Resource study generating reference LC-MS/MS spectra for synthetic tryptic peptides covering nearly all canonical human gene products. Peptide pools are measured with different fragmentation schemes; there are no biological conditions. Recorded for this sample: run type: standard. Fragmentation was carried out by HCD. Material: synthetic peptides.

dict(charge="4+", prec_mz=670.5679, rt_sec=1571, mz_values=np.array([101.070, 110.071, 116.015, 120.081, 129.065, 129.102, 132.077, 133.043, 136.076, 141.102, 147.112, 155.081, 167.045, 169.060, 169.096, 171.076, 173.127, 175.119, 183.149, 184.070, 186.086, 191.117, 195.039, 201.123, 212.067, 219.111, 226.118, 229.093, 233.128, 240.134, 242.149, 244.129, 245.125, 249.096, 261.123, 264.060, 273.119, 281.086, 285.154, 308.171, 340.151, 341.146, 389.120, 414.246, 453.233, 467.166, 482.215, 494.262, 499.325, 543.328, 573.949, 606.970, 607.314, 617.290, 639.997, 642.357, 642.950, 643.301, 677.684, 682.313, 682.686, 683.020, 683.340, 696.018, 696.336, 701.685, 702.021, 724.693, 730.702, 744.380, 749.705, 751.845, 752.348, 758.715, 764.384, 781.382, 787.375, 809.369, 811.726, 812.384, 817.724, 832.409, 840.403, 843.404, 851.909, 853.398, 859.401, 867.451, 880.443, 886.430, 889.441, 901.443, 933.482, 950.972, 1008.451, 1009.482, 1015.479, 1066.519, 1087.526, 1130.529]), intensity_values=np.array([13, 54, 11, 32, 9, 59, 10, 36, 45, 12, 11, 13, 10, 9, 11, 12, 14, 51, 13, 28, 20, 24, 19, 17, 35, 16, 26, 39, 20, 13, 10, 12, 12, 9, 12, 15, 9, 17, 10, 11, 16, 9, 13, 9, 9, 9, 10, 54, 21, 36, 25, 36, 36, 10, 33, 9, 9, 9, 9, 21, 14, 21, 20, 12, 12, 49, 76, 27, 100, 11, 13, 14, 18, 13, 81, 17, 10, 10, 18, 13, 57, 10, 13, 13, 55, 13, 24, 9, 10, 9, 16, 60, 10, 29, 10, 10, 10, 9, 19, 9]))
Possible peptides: {"NNC[+57.0215]TSGQVVSLRC[+57.0215]SEC[+57.0215]GARPLASR": "99%"}
Modified residues: carbamidomethylation on C3, carbamidomethylation on C13 and carbamidomethylation on C16 | Molecular formula: C104H179N39O38S3 | Monoisotopic mass: 2678.2435 Da | Share of listed intensity explained: 47% | Cleavages seen: 13 of 23 | Neutral mass: 2678.242 Da | Residues whose order the peaks leave open: S10-R12, C13-E15, G17-R19, P20-S23
Fragment assignments:
imm Q: 101.070
imm C(cam): 133.043
y_1: 175.119
b_2-NH3: 212.067
b_2: 229.093
y_2-NH3: 245.125
int. SGQ: 273.119
int. GQV: 285.154
b_3: 389.120
y_8++: 414.246
y_9++: 494.262
y_5: 543.328
y_15+++: 573.949
y_16+++: 606.970
y_17+++: 639.997
y_12++: 682.313
y_18+++: 682.686
y_18+++ isotope: 683.020
y_19+++: 701.685
y_19+++ isotope: 702.021
y_20+++: 730.702
y_13-NH3++: 751.845
y_13-NH3++ isotope: 752.348
y_21+++: 764.384
y_22+++: 817.724
y_15-NH3++: 851.909
y_16-NH3++: 901.443
y_17-NH3++: 950.972